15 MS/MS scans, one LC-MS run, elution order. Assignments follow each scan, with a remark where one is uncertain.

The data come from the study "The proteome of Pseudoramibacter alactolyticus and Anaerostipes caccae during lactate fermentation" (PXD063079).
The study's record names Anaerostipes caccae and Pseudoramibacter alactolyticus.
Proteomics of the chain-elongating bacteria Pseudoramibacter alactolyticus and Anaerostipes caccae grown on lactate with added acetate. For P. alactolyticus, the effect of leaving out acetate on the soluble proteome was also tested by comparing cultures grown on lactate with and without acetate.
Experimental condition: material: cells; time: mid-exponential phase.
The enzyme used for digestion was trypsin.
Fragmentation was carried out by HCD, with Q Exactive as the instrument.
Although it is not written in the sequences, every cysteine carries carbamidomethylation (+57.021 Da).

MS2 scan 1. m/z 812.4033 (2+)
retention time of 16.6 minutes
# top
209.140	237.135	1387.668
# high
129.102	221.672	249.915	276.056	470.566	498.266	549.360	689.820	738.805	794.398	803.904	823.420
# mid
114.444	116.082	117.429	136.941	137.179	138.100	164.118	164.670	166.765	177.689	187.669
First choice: HVFCEKPIDHDVK (strong, 90%)
Neutral mass: 1622.792 Da
Peaks accounted for: 129.102 y1-H2O, 209.140 a2, 237.135 b2, 498.266 y4, 689.820 b11++, 823.420 y7, 1387.668 y11

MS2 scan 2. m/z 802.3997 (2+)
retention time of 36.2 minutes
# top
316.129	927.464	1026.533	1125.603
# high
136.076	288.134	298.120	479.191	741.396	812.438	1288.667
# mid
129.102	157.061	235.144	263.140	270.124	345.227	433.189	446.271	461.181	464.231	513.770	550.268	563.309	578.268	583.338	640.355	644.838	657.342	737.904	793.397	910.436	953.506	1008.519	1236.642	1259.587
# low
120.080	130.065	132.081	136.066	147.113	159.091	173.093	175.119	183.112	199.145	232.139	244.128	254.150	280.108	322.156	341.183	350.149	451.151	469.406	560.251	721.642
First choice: EWYVVDATGHTLGR (very strong, 99%)
Neutral mass: 1602.785 Da
Peaks accounted for: 136.076 immonium Y, 159.091 immonium W, 173.093 int. AT, 175.119 y1, 199.145 int. VV, 232.139 y2, 235.144 int. YV-CO, 263.140 int. YV, 288.134 a2, 298.120 b2-H2O, 316.129 b2, 322.156 int. WY-CO, 345.227 y3, 350.149 int. WY, 446.271 y4, 461.181 b3-H2O, 464.231 y9++, 479.191 b3, 513.770 y10++, 550.268 a4, 560.251 b4-H2O, 563.309 y11++, 578.268 b4, 583.338 y5, 640.355 y6, 644.838 y12++, 741.396 y7, 793.397 parent-H2O++, 812.438 y8, 910.436 y9-NH3, 927.464 y9, 1008.519 y10-H2O, 1026.533 y10, 1125.603 y11, 1259.587 b11, 1288.667 y12

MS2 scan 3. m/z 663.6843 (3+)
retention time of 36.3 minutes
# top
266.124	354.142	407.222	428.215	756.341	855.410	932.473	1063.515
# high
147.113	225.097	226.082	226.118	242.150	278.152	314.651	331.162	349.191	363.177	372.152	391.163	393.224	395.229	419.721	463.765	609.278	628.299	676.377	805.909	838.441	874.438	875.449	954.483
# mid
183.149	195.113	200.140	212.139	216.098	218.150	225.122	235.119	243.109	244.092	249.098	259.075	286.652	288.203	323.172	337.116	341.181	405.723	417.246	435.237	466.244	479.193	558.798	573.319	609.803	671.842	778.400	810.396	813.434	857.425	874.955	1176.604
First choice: LQHSPLHLMGPMMVQAAK (very strong, 99%)
Neutral mass: 1988.031 Da
Peaks accounted for: 147.113 y1, 200.140 y2-H2O, 218.150 y2, 225.122 b2-NH3, 242.150 b2, 407.222 b7++, 417.246 y4, 435.237 int. HSPL, 463.765 b8++, 466.244 b4, 671.842 b12++, 676.377 b6, 778.400 y7, 805.909 y15++, 813.434 b7, 874.438 y16++, 875.449 y8, 932.473 y9, 1063.515 y10, 1176.604 y11

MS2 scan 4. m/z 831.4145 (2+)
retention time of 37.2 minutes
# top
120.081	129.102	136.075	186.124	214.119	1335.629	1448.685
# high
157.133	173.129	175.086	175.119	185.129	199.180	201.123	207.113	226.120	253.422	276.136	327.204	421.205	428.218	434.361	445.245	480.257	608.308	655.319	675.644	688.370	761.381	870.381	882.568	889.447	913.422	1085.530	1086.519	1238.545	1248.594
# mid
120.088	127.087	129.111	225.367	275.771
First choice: NVLSYGGSLYYNPSK (strong, 90%)
Neutral mass: 1660.814 Da
Peaks accounted for: 129.102 y1-H2O, 136.075 immonium Y, 186.124 a2, 214.119 b2, 327.204 b3, 428.218 y4-NH3, 445.245 y4, 608.308 y5, 1085.530 y10, 1248.594 y11, 1335.629 y12

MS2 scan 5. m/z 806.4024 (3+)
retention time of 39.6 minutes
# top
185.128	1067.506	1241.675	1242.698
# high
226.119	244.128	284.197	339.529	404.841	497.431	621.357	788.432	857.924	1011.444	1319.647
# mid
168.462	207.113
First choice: IAVLQNCM[Oxidation]DDPKEVAQTLAER (weak, 60%)
Neutral mass: 2416.185 Da
Peaks accounted for: 185.128 b2, 284.197 b3, 621.357 y11++, 788.432 y7, 1067.506 y18++, 1241.675 y11

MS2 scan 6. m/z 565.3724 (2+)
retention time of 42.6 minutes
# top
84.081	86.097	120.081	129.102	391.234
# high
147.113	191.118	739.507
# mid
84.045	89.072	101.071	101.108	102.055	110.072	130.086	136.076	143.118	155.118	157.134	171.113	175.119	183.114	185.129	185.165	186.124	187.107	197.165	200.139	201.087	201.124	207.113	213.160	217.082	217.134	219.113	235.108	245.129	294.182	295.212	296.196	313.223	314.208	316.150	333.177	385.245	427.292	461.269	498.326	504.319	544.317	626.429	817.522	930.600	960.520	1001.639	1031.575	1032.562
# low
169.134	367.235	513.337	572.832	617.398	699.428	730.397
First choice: KAISLLIPFK (very strong, 99%)
Neutral mass: 1128.730 Da
Peaks accounted for: 84.081 immonium K-NH3, 86.097 immonium L/I, 101.108 a1, 120.081 immonium F, 129.102 y1-H2O, 130.086 y1-NH3, 147.113 y1, 157.134 int. AI-CO, 183.114 b2-NH3, 185.129 int. AI, 200.139 b2, 201.124 int. IS, 217.134 int. PF-CO, 245.129 int. PF, 294.182 y2, 295.212 b3-H2O, 296.196 b3-NH3, 313.223 b3, 314.208 int. ISL, 385.245 int. AISL, 391.234 y3, 427.292 int. ISLL, 504.319 y4, 513.337 b5, 617.398 y5, 626.429 b6, 739.507 b7, 817.522 y7, 930.600 y8, 1001.639 y9

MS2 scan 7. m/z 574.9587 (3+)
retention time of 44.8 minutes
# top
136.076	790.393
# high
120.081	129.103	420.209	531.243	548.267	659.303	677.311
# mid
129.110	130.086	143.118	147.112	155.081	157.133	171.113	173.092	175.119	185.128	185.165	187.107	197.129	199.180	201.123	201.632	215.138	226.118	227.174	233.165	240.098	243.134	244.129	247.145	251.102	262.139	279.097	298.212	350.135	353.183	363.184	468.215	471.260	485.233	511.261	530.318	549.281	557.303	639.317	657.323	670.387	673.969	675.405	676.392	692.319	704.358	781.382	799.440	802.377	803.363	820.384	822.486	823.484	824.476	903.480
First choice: ATQGLADYILEQGTDK (very strong, 99%)
Neutral mass: 1721.854 Da
Peaks accounted for: 129.103 y1-H2O, 130.086 y1-NH3, 136.076 immonium Y, 143.118 int. GL-CO, 147.112 y1, 155.081 b2-H2O, 157.133 int. LA-CO, 171.113 int. GL, 173.092 b2, 185.128 int. LA, 199.180 int. IL-CO, 215.138 int. LE-CO, 227.174 int. IL, 243.134 int. LE, 244.129 y2-H2O, 251.102 int. DY-CO, 262.139 y2, 279.097 int. DY, 350.135 int. ADY, 363.184 y3, 420.209 y4, 471.260 b5, 531.243 y5-NH3, 548.267 y5, 639.317 b7-H2O, 657.323 b7, 659.303 y6-H2O, 677.311 y6, 790.393 y7, 802.377 b8-H2O, 803.363 b8-NH3, 820.384 b8, 903.480 y8

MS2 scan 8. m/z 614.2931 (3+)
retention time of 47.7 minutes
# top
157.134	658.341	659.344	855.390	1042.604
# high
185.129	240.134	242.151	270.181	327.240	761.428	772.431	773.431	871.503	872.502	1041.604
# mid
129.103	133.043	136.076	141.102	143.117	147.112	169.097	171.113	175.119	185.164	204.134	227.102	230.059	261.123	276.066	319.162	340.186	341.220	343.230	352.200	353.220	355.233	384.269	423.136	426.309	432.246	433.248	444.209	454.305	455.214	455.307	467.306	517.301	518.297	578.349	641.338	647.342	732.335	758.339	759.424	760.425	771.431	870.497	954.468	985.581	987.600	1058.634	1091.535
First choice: CDFLTIHVPYMESTK (strong, 90%)
Neutral mass: 1839.857 Da
Peaks accounted for: 129.103 y1-H2O, 133.043 a1, 136.076 immonium Y, 147.112 y1, 276.066 b2, 423.136 b3, 444.209 b7++, 732.335 b6-H2O, 758.339 y6, 855.390 y7, 954.468 y8, 1091.535 y9

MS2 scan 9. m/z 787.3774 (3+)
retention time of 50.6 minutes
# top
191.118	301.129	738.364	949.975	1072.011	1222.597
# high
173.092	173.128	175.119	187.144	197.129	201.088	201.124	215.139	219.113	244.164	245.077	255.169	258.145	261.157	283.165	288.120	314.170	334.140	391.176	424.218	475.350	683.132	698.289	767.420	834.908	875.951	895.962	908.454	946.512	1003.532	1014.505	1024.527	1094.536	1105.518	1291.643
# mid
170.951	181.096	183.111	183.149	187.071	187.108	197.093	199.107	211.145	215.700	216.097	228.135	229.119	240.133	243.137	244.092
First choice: AFDEFGETLKGAGEAVWQYNK (strong, 90%)
Neutral mass: 2359.110 Da
Peaks accounted for: 191.118 a2, 219.113 b2, 261.157 y2, 288.120 int. GET, 334.140 b3, 424.218 y3, 738.364 y5, 875.951 y16++, 908.454 y7, 1094.536 y9, 1222.597 y11

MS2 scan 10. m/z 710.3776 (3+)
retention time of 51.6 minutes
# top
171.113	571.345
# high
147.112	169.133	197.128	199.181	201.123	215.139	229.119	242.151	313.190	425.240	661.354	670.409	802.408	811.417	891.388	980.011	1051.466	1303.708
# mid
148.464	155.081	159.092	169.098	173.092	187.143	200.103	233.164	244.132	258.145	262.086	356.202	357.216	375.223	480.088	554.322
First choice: AVAAQEAGKFDEEIVPVEVK (strong, 90%)
Neutral mass: 2128.111 Da
Peaks accounted for: 147.112 y1, 171.113 b2, 242.151 b3, 313.190 b4, 357.216 y3-H2O, 375.223 y3, 425.240 int. VPVE, 554.322 y5-NH3, 571.345 y5, 670.409 y6, 980.011 y18++

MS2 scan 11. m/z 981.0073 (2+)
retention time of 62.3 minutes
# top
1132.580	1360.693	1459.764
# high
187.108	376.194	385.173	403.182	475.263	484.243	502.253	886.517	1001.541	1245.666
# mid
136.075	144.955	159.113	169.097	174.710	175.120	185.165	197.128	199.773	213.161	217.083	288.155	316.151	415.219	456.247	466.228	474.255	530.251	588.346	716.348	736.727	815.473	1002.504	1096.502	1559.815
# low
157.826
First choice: SVTDVVDIMDANILVSGGR (very strong, 99%)
Neutral mass: 1960.000 Da
Peaks accounted for: 159.113 a2, 169.097 b2-H2O, 175.120 y1, 185.165 int. LV-CO, 187.108 b2, 213.161 int. LV, 217.083 int. TD, 288.155 b3, 316.151 int. VTD, 376.194 y4, 385.173 b4-H2O, 403.182 b4, 415.219 int. VTDV, 474.255 a5, 475.263 y5, 484.243 b5-H2O, 502.253 b5, 588.346 y6, 716.348 b7, 815.473 y8, 886.517 y9, 1001.541 y10, 1132.580 y11, 1245.666 y12, 1360.693 y13, 1459.764 y14

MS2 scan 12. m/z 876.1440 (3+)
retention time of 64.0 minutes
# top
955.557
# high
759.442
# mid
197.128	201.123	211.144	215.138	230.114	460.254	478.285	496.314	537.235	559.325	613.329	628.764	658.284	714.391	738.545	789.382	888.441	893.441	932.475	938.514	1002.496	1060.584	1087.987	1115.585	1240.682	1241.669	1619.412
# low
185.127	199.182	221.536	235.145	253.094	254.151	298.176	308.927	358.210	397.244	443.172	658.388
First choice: LFGDDGAIVGGLASIDGIPVTVVGQQK (strong, 90%)
Neutral mass: 2625.410 Da
Peaks accounted for: 197.128 int. PV, 201.123 int. SI, 211.144 int. IP, 298.176 int. PVT, 397.244 int. PVTV, 460.254 y4, 478.285 y9++, 496.314 int. PVTVV, 559.325 y5, 658.284 b7-H2O, 658.388 y6, 759.442 y7, 789.382 b8, 888.441 b9, 938.514 y9-NH3, 955.557 y9, 1002.496 b11, 1115.585 b12, 1240.682 y12

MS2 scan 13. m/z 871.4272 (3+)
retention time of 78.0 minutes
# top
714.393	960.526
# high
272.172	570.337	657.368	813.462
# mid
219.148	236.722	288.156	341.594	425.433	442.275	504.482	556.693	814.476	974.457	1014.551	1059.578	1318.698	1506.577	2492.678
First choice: SVTIDELMEDGYEAVFVGSGAGLPR (strong, 90%)
Neutral mass: 2611.260 Da
Peaks accounted for: 272.172 y2, 288.156 b3, 442.275 y4, 570.337 y6, 657.368 y7, 714.393 y8, 813.462 y9, 960.526 y10

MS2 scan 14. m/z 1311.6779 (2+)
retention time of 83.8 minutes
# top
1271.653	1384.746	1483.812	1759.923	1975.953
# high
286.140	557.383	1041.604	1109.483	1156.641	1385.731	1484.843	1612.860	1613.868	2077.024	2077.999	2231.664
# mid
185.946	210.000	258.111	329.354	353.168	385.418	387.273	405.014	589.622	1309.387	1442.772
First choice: GLDLFTSEFEVIDDLNAADAVLVR (strong, 90%)
Neutral mass: 2621.341 Da
Peaks accounted for: 258.111 int. AAD, 286.140 b3, 387.273 y3, 557.383 y5, 1041.604 y10, 1156.641 y11, 1271.653 y12, 1384.746 y13, 1483.812 y14, 1612.860 y15, 1613.868 y15 M+1, 1759.923 y16, 2077.024 y19

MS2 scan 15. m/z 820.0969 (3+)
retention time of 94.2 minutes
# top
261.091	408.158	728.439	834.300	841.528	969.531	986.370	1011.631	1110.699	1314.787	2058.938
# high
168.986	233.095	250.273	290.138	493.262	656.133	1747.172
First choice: MEFITYETEGFVGILTINRPK (strong, 90%)
Neutral mass: 2457.269 Da
Peaks accounted for: 233.095 a2, 261.091 b2, 408.158 b3, 728.439 y6, 841.528 y7, 969.531 y17++, 1011.631 y9, 1110.699 y10, 1314.787 y12